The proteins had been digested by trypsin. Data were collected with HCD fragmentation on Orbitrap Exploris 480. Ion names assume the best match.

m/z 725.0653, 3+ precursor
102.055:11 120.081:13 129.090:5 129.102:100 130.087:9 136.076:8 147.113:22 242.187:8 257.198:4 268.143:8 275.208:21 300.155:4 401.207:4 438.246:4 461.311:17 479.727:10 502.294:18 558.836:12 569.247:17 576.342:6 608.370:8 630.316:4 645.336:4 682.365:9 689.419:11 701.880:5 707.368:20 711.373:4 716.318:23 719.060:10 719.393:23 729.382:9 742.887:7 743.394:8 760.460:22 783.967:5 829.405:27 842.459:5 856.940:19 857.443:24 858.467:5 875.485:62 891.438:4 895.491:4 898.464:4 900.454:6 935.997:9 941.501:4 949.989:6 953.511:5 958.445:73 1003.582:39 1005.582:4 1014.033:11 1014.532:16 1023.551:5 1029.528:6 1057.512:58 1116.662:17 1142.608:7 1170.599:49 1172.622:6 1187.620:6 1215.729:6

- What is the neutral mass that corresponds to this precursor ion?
  It comes to 2172.174 Da, via (m/z − 1.00728) × 3.

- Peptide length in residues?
  The peptide has 18 residues.

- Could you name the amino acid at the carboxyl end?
  Lysine, i.e. K.

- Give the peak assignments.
  y1 +K = 147.113, y2 +K = 275.208, y4 +SV = 461.311, y5 +D = 576.342, y6 +L = 689.419, y7 +A = 760.460, y8 +D = 875.485, y8++ = 438.246, y9 +K = 1003.582, y9++ = 502.294, y10 +L = 1116.662, y10++ = 558.836, y11 +V = 1215.729, y11++ = 608.370, y16++ = 953.511, b2 +(-17.03)-QR = 268.143, b4 +WD = 569.247, b5 +F = 716.318, b6 +I = 829.405, b7 +E = 958.445, b7++ = 479.727, b8 +V = 1057.512, b9 +L = 1170.599, b11++ +KD = 707.368, b12++ +A = 742.887, b14++ +LD = 856.940, b15++ +S = 900.454, b16++ +V = 949.989, b17++ +K = 1014.033, y1-H2O = 129.102, y1-NH3 = 130.087, y2-H2O = 257.198, y8-NH3 = 858.467, b15-H2O++ = 891.438, a9 = 1142.608, prec-H2O+++ = 719.060, prec-NH3+++ = 719.393, int LK = 242.187, int DAL = 300.155, imm E = 102.055, imm F = 120.081, b12++ isotope = 743.394, b14++ isotope = 857.443, b17++ isotope = 1014.532

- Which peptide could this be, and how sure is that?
  (-17.03)-QRWDFIEVLKDALDSVKK
P(correct): 99%

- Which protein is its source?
  CBS domain-containing protein (MMP1016, Q6LYH5, Methanococcus maripaludis), residues 361 to 378.

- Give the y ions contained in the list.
  y1, y2, y4, y5, y6, y7, y8, y9, y10, y11 and y16.

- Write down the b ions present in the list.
  b2, b4, b5, b6, b7, b8, b9, b11, b12, b14, b15, b16 and b17.